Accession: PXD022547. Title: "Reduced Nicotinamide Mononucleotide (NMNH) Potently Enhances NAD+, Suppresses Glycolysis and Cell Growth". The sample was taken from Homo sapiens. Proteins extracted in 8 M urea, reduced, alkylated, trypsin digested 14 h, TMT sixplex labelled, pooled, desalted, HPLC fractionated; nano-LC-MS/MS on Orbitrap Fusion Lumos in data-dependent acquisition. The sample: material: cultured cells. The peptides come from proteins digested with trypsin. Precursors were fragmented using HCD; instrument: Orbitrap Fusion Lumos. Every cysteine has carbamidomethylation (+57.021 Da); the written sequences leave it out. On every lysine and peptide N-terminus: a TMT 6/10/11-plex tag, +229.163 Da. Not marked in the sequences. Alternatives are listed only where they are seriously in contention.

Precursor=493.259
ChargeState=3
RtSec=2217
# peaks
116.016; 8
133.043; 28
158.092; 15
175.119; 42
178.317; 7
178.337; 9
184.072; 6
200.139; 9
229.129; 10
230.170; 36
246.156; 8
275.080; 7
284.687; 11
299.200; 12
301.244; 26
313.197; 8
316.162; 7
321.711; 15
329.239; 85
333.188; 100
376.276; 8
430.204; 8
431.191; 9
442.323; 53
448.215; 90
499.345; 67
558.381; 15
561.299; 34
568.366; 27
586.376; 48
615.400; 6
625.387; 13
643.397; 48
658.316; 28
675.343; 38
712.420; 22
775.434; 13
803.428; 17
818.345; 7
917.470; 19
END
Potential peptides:
1) VIGSGCNLDSAR (99%)
Chemical formula: C57[13C]4H105N18[15N]O21S | Calculated monoisotopic mass: 1476.7558 Da | Matched intensity: 89% | Cleavages seen: 11 of 11 | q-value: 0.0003 | Observed mass: 1476.755 Da | Stretches of unproven order: none
Annotation:
333.188: y3
448.215: y4
329.239: b1
499.345: b3
442.323: b2
643.397: b5
586.376: b4
175.119: y1
675.343: y6
230.170: cleaved tag
561.299: y5
133.043: C(cam) immonium
658.316: y6-NH3
568.366: b4-H2O
301.244: a1
917.470: b7
803.428: b6
158.092: y1-NH3
558.381: a4
625.387: b5-H2O
775.434: a6
229.129: y2-NH3
431.191: y4-NH3
246.156: y2
430.204: y4-H2O
275.080: int(CN)
818.345: y7-NH3
316.162: y3-NH3
615.400: a5